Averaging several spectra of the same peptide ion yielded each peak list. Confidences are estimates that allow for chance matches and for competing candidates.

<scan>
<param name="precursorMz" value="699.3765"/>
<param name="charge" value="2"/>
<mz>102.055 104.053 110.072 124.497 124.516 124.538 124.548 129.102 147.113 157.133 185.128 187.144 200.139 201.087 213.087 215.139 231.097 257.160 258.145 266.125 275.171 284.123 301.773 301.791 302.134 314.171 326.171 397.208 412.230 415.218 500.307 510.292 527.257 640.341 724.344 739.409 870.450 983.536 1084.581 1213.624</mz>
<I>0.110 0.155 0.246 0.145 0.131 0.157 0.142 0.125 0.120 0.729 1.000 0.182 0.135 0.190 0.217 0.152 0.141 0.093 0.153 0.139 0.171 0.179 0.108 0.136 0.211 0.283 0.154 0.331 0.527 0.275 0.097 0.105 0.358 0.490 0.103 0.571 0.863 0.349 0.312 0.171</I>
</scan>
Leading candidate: LAETLMVIDHQK (prob. 0.99)
Mods: none
Elemental formula: C61H104N16O19S
Monoisotopic mass: 1396.7384 Da
Intensity explained: 87%
Bond coverage: 10 of 11
Protein's organism: Escherichia coli
Peak annotations:
185.128 → b(2)
870.450 → y(7)
157.133 → a(2)
739.409 → y(6)
412.230 → y(3)
640.341 → y(5)
527.257 → y(4)
983.536 → y(8)
397.208 → b(4)-H2O
1084.581 → y(9)
314.171 → b(3)
415.218 → b(4)
110.072 → imm(H)
213.087 → int. ET-H2O
302.134 → int. AET
201.087 → int. AE
187.144 → int. TL-CO
284.123 → int. AET-H2O
1213.624 → y(10)
275.171 → y(2)
104.053 → imm(M)
258.145 → y(2)-NH3
215.139 → int. TL
231.097 → int. ET
266.125 → int. HQ
129.102 → y(1)-H2O
147.113 → y(1)
102.055 → imm(E)
510.292 → b(5)-H2O
257.160 → y(2)-H2O

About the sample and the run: The sample derives from Escherichia coli. Fragmentation = HCD.